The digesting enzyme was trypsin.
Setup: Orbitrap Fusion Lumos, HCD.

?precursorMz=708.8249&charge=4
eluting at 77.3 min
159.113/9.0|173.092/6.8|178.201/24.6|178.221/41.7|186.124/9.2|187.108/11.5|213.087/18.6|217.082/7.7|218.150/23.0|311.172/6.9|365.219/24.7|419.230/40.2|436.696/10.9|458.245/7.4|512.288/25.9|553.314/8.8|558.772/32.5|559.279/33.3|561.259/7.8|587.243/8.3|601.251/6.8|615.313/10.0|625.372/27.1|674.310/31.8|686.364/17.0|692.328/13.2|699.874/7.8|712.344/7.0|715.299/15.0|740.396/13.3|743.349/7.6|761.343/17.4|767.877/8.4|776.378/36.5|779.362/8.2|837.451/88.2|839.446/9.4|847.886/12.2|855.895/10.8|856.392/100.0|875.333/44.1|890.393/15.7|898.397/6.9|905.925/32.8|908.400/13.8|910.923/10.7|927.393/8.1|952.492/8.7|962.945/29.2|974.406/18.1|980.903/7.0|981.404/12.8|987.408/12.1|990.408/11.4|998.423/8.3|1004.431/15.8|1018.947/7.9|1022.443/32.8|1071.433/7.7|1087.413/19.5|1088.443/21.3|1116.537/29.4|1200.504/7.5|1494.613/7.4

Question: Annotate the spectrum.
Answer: y14++ at 856.39, y7 at 837.45, y7++ at 419.23, y13++ at 776.38, y15++ at 905.93, b9 at 1022.44, b6-H2O at 674.31, y16++ at 962.95, y5 at 625.37, y4 at 512.29, y3 at 365.22, y2 at 218.15, int. DP at 213.09, b7-H2O at 761.34, b9-H2O at 1004.43, b8-H2O at 890.39, b8 at 908.40, y6 at 740.40, b6 at 692.33, b14++ at 847.89, b17++ at 998.42, b7 at 779.36, y17-NH3++ at 1018.95, b10++ at 561.26, int. TD at 217.08, b4-H2O at 458.25, y12++ at 712.34, b3-H2O at 311.17, a2 at 173.09

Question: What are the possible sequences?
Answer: EAKFTDSENVC(+57.02)QERDADPDIFFAK (near certain)

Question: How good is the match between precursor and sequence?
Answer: Calculation gives m/z 708.8250, hence an error of -0.1 ppm.

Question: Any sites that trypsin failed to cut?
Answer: Cleavage did not occur after K3 and R14; the total is 2.

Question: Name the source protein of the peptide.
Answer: Afamin (AFM, A0A5F7ZHW4), residues 330 to 353 (other genes whose proteins hold it: 1).